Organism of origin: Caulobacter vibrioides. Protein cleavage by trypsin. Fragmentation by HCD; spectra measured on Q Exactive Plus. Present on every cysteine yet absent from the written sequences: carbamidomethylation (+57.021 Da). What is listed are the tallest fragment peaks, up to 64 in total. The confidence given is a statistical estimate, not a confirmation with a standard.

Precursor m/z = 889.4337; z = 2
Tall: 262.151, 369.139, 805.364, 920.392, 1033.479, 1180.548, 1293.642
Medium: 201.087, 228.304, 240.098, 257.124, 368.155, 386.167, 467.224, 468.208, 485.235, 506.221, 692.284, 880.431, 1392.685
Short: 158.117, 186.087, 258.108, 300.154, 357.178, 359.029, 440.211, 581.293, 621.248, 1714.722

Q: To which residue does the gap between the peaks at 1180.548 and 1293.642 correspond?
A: Difference 113.094, in line with leucine or isoleucine (L/I) (residue mass 113.084).

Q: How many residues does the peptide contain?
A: 16 residues long.

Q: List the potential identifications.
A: QGAEVIFLDIADEDSR, 0.99

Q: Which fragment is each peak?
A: {"186.087": "b2", "201.087": "int(AE)", "240.098": "b3-NH3", "257.124": "b3", "258.108": "int(GAE)", "262.151": "y2", "300.154": "int(AEV)", "357.178": "int(GAEV)", "368.155": "b4-H2O", "369.139": "b4-NH3", "386.167": "b4", "467.224": "b5-H2O", "468.208": "b5-NH3", "485.235": "b5", "506.221": "y4", "581.293": "b6-NH3", "621.248": "y5", "692.284": "y6", "805.364": "y7", "880.431": "parent-H2O^2", "920.392": "y8", "1033.479": "y9", "1180.548": "y10", "1293.642": "y11"}

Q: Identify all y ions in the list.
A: y2, y4, y5, y6, y7, y8, y9, y10 and y11.

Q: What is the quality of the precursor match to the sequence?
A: Calc. m/z 889.4338, error -0.1 ppm.